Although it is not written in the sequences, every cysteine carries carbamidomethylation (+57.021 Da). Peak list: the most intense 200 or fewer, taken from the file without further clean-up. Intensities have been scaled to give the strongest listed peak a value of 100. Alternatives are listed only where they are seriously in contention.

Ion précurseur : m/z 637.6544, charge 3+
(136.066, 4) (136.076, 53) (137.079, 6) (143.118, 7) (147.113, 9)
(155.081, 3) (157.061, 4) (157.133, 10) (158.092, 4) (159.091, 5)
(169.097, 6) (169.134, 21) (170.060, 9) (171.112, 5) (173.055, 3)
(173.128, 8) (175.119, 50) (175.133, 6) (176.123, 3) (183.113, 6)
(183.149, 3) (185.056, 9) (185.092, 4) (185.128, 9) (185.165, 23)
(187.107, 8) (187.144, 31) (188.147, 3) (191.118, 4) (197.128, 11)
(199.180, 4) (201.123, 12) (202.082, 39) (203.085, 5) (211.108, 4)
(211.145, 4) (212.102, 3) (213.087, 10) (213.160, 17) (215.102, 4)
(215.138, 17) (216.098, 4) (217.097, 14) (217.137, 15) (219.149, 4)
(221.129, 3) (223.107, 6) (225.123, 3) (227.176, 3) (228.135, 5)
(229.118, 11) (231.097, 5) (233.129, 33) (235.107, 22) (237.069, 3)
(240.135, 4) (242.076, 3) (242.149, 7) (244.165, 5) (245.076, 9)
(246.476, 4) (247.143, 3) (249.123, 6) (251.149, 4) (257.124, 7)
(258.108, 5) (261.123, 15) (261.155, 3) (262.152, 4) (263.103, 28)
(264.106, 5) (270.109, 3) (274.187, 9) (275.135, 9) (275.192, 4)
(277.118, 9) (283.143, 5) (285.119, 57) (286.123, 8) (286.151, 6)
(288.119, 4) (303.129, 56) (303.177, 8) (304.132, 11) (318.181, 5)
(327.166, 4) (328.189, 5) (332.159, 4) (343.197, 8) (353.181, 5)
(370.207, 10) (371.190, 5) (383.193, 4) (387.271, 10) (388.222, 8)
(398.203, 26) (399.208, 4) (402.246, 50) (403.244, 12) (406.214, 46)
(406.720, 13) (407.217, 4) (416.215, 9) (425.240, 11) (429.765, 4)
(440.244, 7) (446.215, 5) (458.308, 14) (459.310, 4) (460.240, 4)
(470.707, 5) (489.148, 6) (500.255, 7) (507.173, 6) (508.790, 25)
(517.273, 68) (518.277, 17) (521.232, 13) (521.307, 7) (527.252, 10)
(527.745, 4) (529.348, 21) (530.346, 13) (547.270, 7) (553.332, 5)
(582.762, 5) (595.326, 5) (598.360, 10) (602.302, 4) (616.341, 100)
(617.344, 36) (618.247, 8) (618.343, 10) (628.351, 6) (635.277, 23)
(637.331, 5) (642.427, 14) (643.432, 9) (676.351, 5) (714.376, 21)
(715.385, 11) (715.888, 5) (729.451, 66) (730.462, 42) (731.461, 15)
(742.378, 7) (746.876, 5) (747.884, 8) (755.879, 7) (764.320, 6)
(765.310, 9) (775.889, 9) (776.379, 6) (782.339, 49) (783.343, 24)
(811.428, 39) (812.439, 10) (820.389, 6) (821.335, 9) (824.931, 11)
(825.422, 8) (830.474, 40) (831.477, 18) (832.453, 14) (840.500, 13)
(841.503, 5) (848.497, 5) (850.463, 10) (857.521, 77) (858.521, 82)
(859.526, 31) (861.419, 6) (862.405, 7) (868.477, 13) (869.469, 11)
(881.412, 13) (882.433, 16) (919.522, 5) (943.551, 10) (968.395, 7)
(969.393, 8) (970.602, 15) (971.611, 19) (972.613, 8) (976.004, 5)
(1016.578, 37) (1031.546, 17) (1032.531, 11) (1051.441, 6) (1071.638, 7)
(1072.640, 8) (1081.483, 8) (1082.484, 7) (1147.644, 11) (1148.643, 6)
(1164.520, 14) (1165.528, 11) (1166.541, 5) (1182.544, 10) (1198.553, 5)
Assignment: FDEDEKGFITIVDVQR 0.99
Modified residues: none
Calculated monoisotopic mass: 1909.9422 Da
Intensity explained: 23%
Taxon: Mus musculus
Neutral mass: 1909.941 Da
Order taken from the database: F1-D2, E3-D4, E5-K6, T10-I11
Peak annotations: 158.092 -> y1-NH3; 175.119 -> y1; 176.123 -> y1 iso1; 235.107 -> a2; 263.103 -> b2; 264.106 -> b2 iso1; 286.151 -> y2-NH3; 303.177 -> y2; 318.181 -> internal-GFI; 328.189 -> internal-IVD; 402.246 -> y3; 489.148 -> internal-DEDE; 507.173 -> b4; 517.273 -> y4; 518.277 -> y4 iso1; 582.762 -> b10-H2O++; 616.341 -> y5; 617.344 -> y5 iso1; 618.343 -> y5 iso2; 821.335 -> b7; 824.931 -> y14++; 830.474 -> y7; 831.477 -> y7 iso1; 943.551 -> y8; 968.395 -> b8; 969.393 -> b8 iso1; 1081.483 -> b9; 1082.484 -> b9 iso1; 1147.644 -> y10; 1148.643 -> y10 iso1; 1164.520 -> b10-H2O; 1165.528 -> b10-H2O iso1; 1166.541 -> b10-H2O iso2

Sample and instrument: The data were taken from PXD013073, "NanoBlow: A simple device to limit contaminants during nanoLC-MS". The material is from Mus musculus. The sample: material: brain tryptic digest; dose: 100 ng peptide injected. enzyme=trypsin. Spectra from Q Exactive, fragmentation method HCD.